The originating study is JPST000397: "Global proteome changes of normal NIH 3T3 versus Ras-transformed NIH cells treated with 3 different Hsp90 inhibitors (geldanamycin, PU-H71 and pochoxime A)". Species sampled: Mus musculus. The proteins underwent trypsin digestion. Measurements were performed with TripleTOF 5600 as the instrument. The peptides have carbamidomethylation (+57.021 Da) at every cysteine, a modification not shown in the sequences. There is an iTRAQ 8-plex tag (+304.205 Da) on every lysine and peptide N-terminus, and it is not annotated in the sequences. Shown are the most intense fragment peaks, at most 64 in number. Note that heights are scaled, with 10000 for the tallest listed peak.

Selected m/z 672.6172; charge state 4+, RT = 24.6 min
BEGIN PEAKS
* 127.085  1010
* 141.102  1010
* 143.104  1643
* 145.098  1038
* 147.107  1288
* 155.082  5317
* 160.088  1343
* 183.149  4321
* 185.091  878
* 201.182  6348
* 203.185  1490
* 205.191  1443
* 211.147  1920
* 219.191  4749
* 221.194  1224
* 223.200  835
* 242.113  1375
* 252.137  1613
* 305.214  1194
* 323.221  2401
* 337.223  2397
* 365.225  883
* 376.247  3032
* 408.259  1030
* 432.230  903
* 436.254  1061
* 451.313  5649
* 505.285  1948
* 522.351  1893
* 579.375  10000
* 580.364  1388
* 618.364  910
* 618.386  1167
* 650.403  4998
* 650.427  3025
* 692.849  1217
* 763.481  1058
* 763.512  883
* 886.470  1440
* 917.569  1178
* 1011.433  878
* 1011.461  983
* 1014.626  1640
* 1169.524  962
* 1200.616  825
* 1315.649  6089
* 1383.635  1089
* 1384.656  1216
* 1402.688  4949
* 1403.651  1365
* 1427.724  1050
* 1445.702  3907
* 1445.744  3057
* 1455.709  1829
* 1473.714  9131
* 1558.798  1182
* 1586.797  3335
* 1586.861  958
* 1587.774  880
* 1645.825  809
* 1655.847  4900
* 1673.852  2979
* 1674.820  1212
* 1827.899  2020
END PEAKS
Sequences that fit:
* AENQRPAEDSALSPGPLAGAK | firm
PTMs: only the fixed ones
Elemental formula: C101[13C]14H191N33[15N]2O38
Monoisotopic mass: 2686.4500 Da
Precursor mass error: -3.8 ppm
Intensity explained: 57%
Bond coverage: 15 of 20
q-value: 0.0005
Taxon: Mus musculus
Interpreted peaks:
ion	m/z
int(PG-CO)	127.085
int(PG)	155.082
int(SP)	185.091
int(SPG)	242.113
b1	376.247
int(PGPLA)	436.254
y1	451.313
b2	505.285
y2	522.351
y3	579.375
y4	650.403
b10-H2O 2+	692.849
y5	763.481
b5-NH3	886.470
y7	917.569
y8	1014.626
b8	1200.616
b9	1315.649
b10-H2O	1384.656
b10	1402.688
b11-H2O	1455.709
b11	1473.714
a12	1558.798
b12	1586.797
a13	1645.825
b13-H2O	1655.847
b13	1673.852
b15	1827.899